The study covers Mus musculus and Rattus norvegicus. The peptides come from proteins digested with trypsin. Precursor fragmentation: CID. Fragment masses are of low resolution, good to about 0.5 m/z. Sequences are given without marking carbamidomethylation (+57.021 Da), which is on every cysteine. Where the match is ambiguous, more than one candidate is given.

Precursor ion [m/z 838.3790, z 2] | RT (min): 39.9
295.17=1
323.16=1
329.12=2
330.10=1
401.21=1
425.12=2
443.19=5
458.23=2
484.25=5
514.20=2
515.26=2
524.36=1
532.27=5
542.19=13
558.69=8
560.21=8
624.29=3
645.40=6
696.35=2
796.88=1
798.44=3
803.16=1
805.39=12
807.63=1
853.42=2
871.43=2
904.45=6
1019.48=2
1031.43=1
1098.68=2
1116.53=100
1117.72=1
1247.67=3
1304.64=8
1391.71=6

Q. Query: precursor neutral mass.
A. From (m/z − 1.00728) × 2 we get 1674.743 Da.

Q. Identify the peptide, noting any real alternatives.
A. AGGVSGMPDVCSQTGPR
Confidence: 0.99
Other contenders: none close

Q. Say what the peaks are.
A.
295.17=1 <unknown>
323.16=1 <unknown>
329.12=2 <unknown>
330.10=1 <unknown>
401.21=1 <unknown>
425.12=2 <unknown>
443.19=5 <unknown>
458.23=2 <unknown>
484.25=5 <unknown>
514.20=2 <unknown>
515.26=2 <unknown>
524.36=1 <unknown>
532.27=5 <a7>
542.19=13 <b7-H2O>
558.69=8 <y10²⁺>
560.21=8 <b7>
624.29=3 <y11²⁺>
645.40=6 <y6>
696.35=2 <unknown>
796.88=1 <unknown>
798.44=3 <unknown>
803.16=1 <unknown>
805.39=12 <y7>
807.63=1 <unknown>
853.42=2 <b10-H2O>
871.43=2 <b10>
904.45=6 <y8>
1019.48=2 <unknown>
1031.43=1 <b11>
1098.68=2 <unknown>
1116.53=100 <y10>
1117.72=1 <y10 iso1>
1247.67=3 <y11>
1304.64=8 <y12>
1391.71=6 <y13>

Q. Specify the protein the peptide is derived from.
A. Aspartate beta-hydroxylase domain-containing protein 1 (Asphd1, Q2TA57, Mus musculus), residues 85 to 101.

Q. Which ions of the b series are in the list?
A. b7, b10 and b11.

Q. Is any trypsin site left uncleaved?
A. It has none.